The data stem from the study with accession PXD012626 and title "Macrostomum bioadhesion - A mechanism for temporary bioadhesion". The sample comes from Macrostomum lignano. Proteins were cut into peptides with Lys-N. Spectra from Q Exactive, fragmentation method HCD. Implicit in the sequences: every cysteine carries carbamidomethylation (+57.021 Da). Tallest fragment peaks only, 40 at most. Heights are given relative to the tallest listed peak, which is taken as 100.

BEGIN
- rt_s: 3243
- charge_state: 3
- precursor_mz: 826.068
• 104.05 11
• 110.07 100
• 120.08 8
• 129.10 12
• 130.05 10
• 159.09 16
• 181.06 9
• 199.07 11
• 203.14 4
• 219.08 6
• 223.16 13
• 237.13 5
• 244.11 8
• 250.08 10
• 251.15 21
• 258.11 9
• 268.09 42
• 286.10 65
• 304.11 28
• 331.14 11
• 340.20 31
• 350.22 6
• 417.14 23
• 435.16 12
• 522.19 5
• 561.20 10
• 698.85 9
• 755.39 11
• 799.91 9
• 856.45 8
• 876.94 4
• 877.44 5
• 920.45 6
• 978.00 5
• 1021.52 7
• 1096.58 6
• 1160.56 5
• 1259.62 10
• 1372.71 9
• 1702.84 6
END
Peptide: (ac)-SSSMSGWLTSSNISGREDLVHIA
Conf.: 90%
Molecular formula: C104H166N30O38S
Theoretical neutral mass: 2475.1700 Da
Intensity explained: 74%
Bond coverage: 9 of 22
Observed mass: 2475.182 Da
Order not fixed by the main ion series: G6-W7, T9-I13, S14-V20, I22-A23
Annotated peaks: 203.14 is y2; 340.20 is y3; 1096.58 is y10; 799.91 is y15^2+; 856.45 is y16^2+; 978.00 is y18^2+; 1021.52 is y19^2+; 130.05 is b1; 304.11 is b3; 435.16 is b4; 522.19 is b5; 199.07 is b2-H2O; 286.10 is b3-H2O; 417.14 is b4-H2O; 561.20 is b6-H2O; 219.08 is int(SM); 223.16 is int(HI-CO); 237.13 is int(VH); 244.11 is int(GW); 251.15 is int(HI); 331.14 is int(SGW); 350.22 is int(LVH); 104.05 is immonium M; 110.07 is immonium H; 159.09 is immonium W